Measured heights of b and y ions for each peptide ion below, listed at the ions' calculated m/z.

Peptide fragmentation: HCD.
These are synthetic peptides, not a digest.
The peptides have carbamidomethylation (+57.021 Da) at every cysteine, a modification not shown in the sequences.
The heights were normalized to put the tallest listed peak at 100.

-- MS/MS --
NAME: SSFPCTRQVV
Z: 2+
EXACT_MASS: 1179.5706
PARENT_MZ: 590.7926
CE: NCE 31
mz	norm. int. (%)	Ion
118.086	2	y1
175.071	6	b2
217.155	2	y2
381.700	1	y6²⁺
430.226	89	y7²⁺
482.719	2	b8²⁺
501.314	3	y4
503.761	18	y8²⁺
532.253	1	b9²⁺
602.362	10	y5
762.393	19	y6
836.372	2	b7
859.445	100	y7
964.431	5	b8
1006.514	4	y8
1063.499	2	b9

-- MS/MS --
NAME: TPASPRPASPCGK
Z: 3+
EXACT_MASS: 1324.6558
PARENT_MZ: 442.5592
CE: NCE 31
mz	norm. int. (%)	Ion
147.113	5	y1
199.108	13	b2
204.134	7	y2
270.145	3	b3
357.177	2	b4
364.165	2	y3
433.230	2	b9²⁺
461.218	7	y4
485.250	26	y9²⁺
528.766	57	y10²⁺
548.250	2	y5
564.285	100	y11²⁺
612.811	44	y12²⁺
716.340	5	y7
969.493	2	y9
1127.563	1	y11

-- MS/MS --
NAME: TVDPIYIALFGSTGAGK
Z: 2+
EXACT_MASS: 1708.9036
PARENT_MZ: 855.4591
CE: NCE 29
mz	norm. int. (%)	Ion
147.113	18	y1
201.123	53	b2
204.134	19	y2
316.150	36	b3
332.193	13	y4
413.203	19	b4
433.241	9	y5
520.273	17	y6
526.287	15	b5
577.294	49	y7
689.350	41	b6
697.888	28	y14²⁺
724.362	66	y8
802.435	27	b7
837.446	57	y9
908.484	100	y10
1021.568	69	y11
1184.631	77	y12
1394.768	29	y14
1509.795	18	y15

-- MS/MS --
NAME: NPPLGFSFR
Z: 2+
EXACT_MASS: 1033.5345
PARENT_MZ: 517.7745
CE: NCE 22
mz	norm. int. (%)	Ion
175.119	1	y1
212.103	27	b2
309.156	5	b3
322.187	2	y2
409.219	6	y3
412.227	78	y7²⁺
422.240	5	b4
460.753	100	y8²⁺
479.261	7	b5
556.288	5	y4
613.309	24	y5
626.330	1	b6
726.393	9	y6
823.446	87	y7
920.499	1	y8

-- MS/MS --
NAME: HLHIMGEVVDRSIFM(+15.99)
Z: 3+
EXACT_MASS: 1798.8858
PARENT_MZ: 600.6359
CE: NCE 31
mz	norm. int. (%)	Ion
166.053	100	y1
251.150	50	b2
313.122	58	y2
316.671	8	b5²⁺
345.181	19	b6²⁺
388.209	34	b3
409.703	75	b7²⁺
459.237	27	b8²⁺
501.293	35	b4
632.334	13	b5
644.335	12	b11²⁺
669.339	9	y5
687.851	30	b12²⁺
689.355	8	b6
744.393	40	b13²⁺
784.366	56	y6
817.927	36	b14²⁺
818.398	72	b7
883.434	66	y7
917.466	23	b8
982.503	18	y8
1168.567	16	y10

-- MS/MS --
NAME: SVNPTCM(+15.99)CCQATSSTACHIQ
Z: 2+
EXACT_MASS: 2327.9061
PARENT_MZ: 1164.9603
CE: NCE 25
mz	norm. int. (%)	Ion
301.151	5	b3
397.219	5	y3
557.250	7	y4
628.287	8	y5
729.335	7	y6
816.367	8	y7
903.399	12	y8
915.838	10	y15²⁺
1004.447	13	y9
1014.889	100	y17²⁺
1071.910	46	y18²⁺
1075.484	11	y10
1091.926	7	b19²⁺
1203.542	6	y11
1363.573	7	y12
1523.604	7	y13
1670.639	5	y14
1830.670	4	y15

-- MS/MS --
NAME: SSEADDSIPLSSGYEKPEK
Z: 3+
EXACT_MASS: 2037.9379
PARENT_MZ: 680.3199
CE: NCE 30
mz	norm. int. (%)	Ion
147.113	6	y1
175.071	25	b2
187.108	1	y3²⁺
276.155	2	y2
304.114	13	b3
373.208	19	y3
375.151	7	b4
397.208	1	y6²⁺
425.719	2	y7²⁺
469.235	4	y8²⁺
490.178	3	b5
501.303	9	y4
512.751	4	y9²⁺
569.293	3	y10²⁺
605.205	2	b6
617.819	100	y11²⁺
630.346	6	y5
674.361	9	y12²⁺
692.237	3	b7
717.877	4	y13²⁺
775.391	6	y14²⁺
793.409	3	y6
805.321	2	b8
832.904	10	y15²⁺
850.430	9	y7
868.423	12	y16²⁺
932.944	6	y17²⁺
937.463	11	y8
1024.495	26	y9
1137.579	5	y10
1234.631	67	y11
1347.715	1	y12

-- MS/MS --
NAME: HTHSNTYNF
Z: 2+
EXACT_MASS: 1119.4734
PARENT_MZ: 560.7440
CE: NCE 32
mz	norm. int. (%)	Ion
166.086	68	y1
280.129	81	y2
289.128	43	b5²⁺
339.651	100	b6²⁺
376.173	23	b3
421.183	19	b7²⁺
463.205	20	b4
478.204	37	b8²⁺
577.248	31	b5
678.295	66	b6
841.359	41	b7

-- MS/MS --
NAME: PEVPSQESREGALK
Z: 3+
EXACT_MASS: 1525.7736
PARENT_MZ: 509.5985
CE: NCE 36
mz	norm. int. (%)	Ion
147.113	21	y1
227.103	100	b2
260.197	9	y2
326.171	15	b3
331.234	1	y3
380.719	2	y7²⁺
388.255	4	y4
509.270	5	y9²⁺
517.298	2	y5
552.786	15	y10²⁺
601.312	81	y11²⁺
634.299	1	b12²⁺
650.846	10	y12²⁺
673.399	2	y6
715.368	3	y13²⁺
760.431	11	y7
854.389	1	b8
889.474	13	y8
1017.532	11	y9
1104.564	24	y10
1201.617	11	y11
1267.591	1	b12

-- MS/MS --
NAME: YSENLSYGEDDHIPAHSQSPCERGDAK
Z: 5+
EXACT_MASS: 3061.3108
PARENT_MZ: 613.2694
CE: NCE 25
mz	norm. int. (%)	Ion
147.113	7	y1
218.150	64	y2
251.103	53	b2
380.145	5	b3
494.188	9	b4
513.904	11	y14³⁺
551.599	6	y15³⁺
574.262	4	y10²⁺
597.285	7	y16³⁺
607.272	29	b5
610.264	60	b16³⁺
617.778	17	y11²⁺
635.627	7	y17³⁺
673.969	13	y18³⁺
716.984	7	y19³⁺
721.826	23	y13²⁺
735.991	94	y20³⁺
770.352	38	y14²⁺
790.345	71	y21³⁺
819.356	100	y22³⁺
826.894	6	y15²⁺
857.051	30	y23³⁺
895.065	30	y24³⁺

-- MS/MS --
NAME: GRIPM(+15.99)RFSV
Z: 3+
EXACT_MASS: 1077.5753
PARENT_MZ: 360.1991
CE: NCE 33
mz	norm. int. (%)	Ion
118.086	36	y1
205.118	13	y2
214.130	100	b2
286.155	4	b5²⁺
327.214	75	b3
364.205	51	b6²⁺
437.739	10	b7²⁺
481.255	9	b8²⁺
508.288	15	y4
571.302	8	b5
655.323	6	y5

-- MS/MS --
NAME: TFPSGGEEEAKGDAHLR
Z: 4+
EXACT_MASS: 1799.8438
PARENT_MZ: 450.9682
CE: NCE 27
mz	norm. int. (%)	Ion
175.119	3	y1
213.135	2	y3²⁺
248.653	9	y4²⁺
249.123	15	b2
288.203	4	y2
289.831	2	y8³⁺
334.677	2	y6²⁺
375.860	1	y10³⁺
398.725	3	y7²⁺
425.262	2	y3
434.243	8	y8²⁺
437.881	2	y12³⁺
456.888	6	y13³⁺
485.899	13	y14³⁺
496.299	6	y4
498.765	3	y9²⁺
518.250	100	y15³⁺
563.286	5	y10²⁺
611.326	2	y5
627.807	3	y11²⁺
656.318	8	y12²⁺
668.347	13	y6
684.829	28	y13²⁺
728.345	54	y14²⁺
796.442	3	y7
867.480	2	y8
996.522	1	y9

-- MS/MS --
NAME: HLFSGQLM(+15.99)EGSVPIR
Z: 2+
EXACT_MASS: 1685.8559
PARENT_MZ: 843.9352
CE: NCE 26
mz	norm. int. (%)	Ion
175.119	6	y1
251.150	100	b2
385.256	30	y3
398.219	16	b3
484.324	3	y4
485.251	6	b4
542.272	3	b5
571.356	2	y5
628.378	10	y6
645.330	1	y12²⁺
670.331	6	b6
718.864	3	y13²⁺
757.420	5	y7
775.406	3	y14²⁺
783.415	7	b7
904.456	8	y8
930.450	3	b8
1017.540	6	y9
1059.493	3	b9
1145.598	4	y10
1202.620	9	y11
1289.652	20	y12
1302.615	8	b12
1436.720	53	y13
1512.752	2	b14
1549.804	5	y14

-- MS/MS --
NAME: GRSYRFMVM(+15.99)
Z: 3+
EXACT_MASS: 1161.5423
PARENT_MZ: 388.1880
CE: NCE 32
mz	norm. int. (%)	Ion
166.053	84	y1
214.130	4	b2
265.122	9	y2
301.162	4	b3
310.667	76	b5²⁺
384.201	60	b6²⁺
449.721	100	b7²⁺
464.225	6	b4
499.255	14	b8²⁺
898.435	10	b7